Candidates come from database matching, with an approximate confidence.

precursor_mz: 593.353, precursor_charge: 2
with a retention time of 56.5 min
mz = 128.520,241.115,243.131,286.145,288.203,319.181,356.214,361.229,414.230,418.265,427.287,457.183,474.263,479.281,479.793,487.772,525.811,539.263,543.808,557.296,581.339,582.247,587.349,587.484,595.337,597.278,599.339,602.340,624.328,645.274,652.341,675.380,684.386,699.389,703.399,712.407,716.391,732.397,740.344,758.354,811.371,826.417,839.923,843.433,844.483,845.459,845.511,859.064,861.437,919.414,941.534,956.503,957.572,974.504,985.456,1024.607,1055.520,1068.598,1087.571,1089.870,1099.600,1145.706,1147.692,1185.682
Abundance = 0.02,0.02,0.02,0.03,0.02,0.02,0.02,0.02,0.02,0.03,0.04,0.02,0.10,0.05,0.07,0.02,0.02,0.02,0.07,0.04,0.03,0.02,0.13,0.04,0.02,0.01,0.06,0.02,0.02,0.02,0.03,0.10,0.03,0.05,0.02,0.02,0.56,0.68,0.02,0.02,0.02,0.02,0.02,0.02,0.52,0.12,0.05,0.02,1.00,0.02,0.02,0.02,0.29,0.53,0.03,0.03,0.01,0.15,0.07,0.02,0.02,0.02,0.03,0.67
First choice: VEIKELGELR (confidence 90%)
Modified residues: none | Calculated monoisotopic mass: 1184.6765 Da | Explained intensity: 42% | Cleavages seen: 7 of 9 | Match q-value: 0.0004
Assignments: {"y2": 288.203, "y4": 474.263, "y5": 587.349, "y6": 716.391, "y7": 844.483, "y8": 957.572, "y8++": 479.281, "y9++": 543.808, "b5": 599.339, "y7-NH3++": 414.230, "y9-H2O": 1068.598, "precursor": 1185.682}

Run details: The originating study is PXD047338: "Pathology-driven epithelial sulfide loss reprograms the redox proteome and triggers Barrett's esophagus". Organism: Homo sapiens. Conditions of this sample: material: esophageal biopsy. The digest was prepared with trypsin. Instrument = timsTOF Pro 2.